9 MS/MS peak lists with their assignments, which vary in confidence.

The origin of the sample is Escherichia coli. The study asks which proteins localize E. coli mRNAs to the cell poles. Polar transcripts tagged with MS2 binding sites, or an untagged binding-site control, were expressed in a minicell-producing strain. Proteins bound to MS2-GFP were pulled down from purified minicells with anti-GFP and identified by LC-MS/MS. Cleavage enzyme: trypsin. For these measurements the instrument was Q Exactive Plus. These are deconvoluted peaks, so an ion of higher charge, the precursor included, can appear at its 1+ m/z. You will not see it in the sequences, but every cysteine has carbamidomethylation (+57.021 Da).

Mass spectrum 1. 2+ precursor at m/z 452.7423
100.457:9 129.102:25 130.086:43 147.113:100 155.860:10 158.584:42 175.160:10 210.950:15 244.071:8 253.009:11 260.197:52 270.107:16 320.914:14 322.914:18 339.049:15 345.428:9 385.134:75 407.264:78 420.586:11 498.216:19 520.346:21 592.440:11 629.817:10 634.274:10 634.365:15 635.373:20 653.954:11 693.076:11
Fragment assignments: none made
Hits: unassigned

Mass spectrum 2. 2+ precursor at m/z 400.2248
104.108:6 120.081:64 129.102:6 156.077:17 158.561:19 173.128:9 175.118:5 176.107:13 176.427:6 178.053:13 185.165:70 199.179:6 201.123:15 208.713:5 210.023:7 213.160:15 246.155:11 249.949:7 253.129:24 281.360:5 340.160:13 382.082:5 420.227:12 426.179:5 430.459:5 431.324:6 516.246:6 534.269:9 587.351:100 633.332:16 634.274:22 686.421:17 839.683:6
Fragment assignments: none made
Hits: no peptide assigned

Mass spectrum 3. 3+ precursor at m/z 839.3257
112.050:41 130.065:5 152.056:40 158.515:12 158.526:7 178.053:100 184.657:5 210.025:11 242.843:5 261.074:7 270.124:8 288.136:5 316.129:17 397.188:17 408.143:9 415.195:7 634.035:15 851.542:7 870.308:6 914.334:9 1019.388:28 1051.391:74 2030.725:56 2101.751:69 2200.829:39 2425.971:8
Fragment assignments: none made
Hits: unknown

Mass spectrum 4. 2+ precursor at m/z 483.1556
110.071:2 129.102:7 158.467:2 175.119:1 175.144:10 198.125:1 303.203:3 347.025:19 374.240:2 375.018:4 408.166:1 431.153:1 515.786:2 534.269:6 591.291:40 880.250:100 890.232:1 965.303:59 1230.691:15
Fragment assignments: none made
Hits: none found

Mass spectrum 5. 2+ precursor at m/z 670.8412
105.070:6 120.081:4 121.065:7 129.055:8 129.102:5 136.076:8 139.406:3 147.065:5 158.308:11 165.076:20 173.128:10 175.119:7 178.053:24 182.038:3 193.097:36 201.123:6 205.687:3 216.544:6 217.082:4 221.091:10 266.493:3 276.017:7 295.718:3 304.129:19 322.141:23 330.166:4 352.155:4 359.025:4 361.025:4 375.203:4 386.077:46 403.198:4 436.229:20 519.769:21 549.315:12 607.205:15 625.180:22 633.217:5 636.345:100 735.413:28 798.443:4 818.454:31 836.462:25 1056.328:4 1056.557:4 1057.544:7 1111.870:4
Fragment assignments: none made
Hits: unidentified

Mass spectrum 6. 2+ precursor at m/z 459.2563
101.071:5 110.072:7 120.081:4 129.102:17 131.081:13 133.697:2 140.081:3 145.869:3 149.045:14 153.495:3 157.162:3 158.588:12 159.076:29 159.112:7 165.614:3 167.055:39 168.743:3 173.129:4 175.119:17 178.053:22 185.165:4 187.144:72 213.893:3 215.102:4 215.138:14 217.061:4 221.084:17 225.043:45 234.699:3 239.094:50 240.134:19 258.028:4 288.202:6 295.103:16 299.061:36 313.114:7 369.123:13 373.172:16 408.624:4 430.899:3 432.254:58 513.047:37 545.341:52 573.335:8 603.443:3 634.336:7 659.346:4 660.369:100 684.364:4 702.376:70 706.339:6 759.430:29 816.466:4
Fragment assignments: 175.119: y1 +R | 432.254: y4 +GIS | 545.341: y5 +I | 660.369: y6 +D | 759.430: y7 +V | 159.076: b2 +AS | 373.172: b4 +VD | 240.134: b3-H2O | 131.081: a2
Hits: {"ASVDIGISR": "good"}

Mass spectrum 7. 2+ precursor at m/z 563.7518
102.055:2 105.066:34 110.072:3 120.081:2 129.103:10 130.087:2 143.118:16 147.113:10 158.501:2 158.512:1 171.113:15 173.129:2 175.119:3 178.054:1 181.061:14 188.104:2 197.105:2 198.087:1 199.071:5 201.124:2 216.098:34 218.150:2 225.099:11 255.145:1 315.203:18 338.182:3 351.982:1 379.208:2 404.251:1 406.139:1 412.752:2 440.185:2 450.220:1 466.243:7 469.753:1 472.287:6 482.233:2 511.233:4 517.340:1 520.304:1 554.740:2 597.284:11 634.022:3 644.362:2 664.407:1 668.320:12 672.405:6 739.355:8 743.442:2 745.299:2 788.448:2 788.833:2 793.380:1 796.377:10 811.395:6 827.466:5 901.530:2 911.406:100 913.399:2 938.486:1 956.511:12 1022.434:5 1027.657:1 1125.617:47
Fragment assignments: none made
Hits: no peptide assigned

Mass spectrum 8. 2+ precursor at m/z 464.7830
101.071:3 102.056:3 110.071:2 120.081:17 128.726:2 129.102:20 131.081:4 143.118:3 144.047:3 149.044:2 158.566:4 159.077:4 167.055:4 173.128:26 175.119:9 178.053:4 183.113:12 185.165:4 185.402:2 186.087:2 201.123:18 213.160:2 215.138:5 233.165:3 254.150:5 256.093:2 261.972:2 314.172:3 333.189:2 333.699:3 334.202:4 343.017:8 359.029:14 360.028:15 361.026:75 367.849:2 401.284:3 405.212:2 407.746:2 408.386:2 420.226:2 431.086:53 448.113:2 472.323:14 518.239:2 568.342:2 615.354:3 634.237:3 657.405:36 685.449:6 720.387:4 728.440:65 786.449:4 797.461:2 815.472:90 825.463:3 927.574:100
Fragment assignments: 401.284: y3 +IRI | 472.323: y4 +A | 657.405: y6 +GQ | 728.440: y7 +A | 815.472: y8 +S | 201.123: b2 +IS | 797.461: b8 | 183.113: b2-H2O | 254.150: b3-H2O | 173.128: a2 | 101.071: immonium Q
Hits: {"ISAGQAIRI": "good"}

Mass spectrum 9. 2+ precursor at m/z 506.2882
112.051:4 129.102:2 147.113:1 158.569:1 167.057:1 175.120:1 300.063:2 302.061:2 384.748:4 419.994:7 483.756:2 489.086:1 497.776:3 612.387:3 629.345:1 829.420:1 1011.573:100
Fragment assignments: 175.120: y1 +R | 612.387: y5 | 384.748: y6++ +R | 497.776: p-NH3++ | 1011.573: p
Hits: {"AGDRPINLR": "fair"}